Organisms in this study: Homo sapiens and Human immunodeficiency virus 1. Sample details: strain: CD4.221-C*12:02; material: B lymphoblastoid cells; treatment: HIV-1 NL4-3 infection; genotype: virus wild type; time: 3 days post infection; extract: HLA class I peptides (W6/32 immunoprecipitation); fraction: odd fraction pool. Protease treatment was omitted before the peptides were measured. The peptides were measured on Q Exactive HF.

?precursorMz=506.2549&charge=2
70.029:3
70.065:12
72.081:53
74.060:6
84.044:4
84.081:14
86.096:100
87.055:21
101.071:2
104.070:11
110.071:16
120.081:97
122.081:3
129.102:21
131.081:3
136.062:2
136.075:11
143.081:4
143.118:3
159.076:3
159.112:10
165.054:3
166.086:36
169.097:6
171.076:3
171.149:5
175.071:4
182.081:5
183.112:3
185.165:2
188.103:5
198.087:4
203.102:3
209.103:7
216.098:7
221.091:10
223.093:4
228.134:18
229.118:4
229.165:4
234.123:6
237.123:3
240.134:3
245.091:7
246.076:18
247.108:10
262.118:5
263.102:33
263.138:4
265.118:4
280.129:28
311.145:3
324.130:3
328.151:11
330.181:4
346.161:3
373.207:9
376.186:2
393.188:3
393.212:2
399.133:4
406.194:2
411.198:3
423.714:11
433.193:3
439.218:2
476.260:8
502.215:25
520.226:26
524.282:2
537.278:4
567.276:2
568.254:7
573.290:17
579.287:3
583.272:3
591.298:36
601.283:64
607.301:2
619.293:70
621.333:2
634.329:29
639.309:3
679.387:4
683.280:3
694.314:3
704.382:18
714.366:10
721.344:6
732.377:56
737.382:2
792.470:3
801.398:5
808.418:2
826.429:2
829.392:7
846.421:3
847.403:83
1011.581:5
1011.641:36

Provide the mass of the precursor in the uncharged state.
Mass (neutral) 1010.495 Da, computed as (m/z − 1.00728) × 2.

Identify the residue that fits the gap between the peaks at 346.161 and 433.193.
The spacing of 87.032 matches serine (S), whose residue mass is 87.032.

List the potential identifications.
HAHSSVLNF (prob. 0.99)

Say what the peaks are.
72.081	Imm-V
86.096	Imm-L/I
87.055	Imm-N
110.071	Imm-H
120.081	Imm-F
166.086	y(1)
175.071	internal SS
209.103	b(2)
228.134	internal LN
262.118	y(2)-H2O
263.102	y(2)-NH3
280.129	y(2)
328.151	b(3)-H2O
346.161	b(3)
376.186	y(3)-NH3
393.212	y(3)
411.198	internal HSSV
423.714	b(8)++
433.193	b(4)
502.215	b(5)-H2O
520.226	b(5)
591.298	a(6)
601.283	b(6)-H2O
619.293	b(6)
704.382	a(7)
714.366	b(7)-H2O
732.377	b(7)
829.392	b(8)-NH3
846.421	b(8)

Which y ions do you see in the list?
y1, y2 and y3.

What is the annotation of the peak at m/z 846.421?
m/z: 846.421 | Ion: b(8) | Description: the first 8 residues (HAHSSVLN), charge 1+

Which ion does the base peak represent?
What appears at m/z 86.096 is Imm-L/I, namely the immonium ion of leucine or isoleucine.